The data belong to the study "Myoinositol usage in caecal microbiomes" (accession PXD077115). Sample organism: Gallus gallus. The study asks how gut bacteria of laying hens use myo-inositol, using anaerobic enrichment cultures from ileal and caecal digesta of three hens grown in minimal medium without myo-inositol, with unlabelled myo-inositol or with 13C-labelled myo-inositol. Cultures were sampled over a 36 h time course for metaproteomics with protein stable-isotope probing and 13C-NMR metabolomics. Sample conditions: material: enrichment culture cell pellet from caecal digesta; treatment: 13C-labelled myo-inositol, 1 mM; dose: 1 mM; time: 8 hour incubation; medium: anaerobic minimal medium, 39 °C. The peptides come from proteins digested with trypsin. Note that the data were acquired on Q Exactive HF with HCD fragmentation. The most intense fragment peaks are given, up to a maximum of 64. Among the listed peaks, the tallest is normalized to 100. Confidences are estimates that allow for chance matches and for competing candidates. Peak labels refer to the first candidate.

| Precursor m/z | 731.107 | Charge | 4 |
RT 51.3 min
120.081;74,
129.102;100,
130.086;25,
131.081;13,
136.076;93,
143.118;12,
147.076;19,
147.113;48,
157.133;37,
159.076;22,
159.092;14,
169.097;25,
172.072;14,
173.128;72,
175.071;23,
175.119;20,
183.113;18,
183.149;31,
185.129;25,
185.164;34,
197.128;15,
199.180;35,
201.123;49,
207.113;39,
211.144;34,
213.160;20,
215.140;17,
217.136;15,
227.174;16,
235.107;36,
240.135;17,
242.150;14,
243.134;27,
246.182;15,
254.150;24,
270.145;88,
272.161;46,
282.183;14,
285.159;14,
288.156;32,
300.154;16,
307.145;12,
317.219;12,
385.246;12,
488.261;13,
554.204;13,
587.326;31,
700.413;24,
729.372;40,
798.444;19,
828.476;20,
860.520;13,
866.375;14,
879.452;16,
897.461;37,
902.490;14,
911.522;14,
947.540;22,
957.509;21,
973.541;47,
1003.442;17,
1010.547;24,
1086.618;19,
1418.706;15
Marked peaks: 147.113 y(1), 307.145 y(2), 554.204 y(4), 866.375 y(7), 1003.442 y(8), 729.372 b(6), 897.461 b(8), 1010.547 b(9), 129.102 y(1)-H2O, 130.086 y(1)-NH3, 879.452 b(8)-H2O, 240.135 int APA, 282.183 int PAI, 385.246 int AILS, 120.081 immonium F, 136.076 immonium Y
Rank 1: HPFLYAPAILSFAVDFEHALQSC(cam)C(cam)K
Match probability: 90%
Could also be: none
Modifications: carbamidomethylation on C23 and carbamidomethylation on C24
Share of listed intensity explained: 32%
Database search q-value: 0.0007
Protein match: Albumin (ALB, P19121)
Precursor neutral mass: 2920.399 Da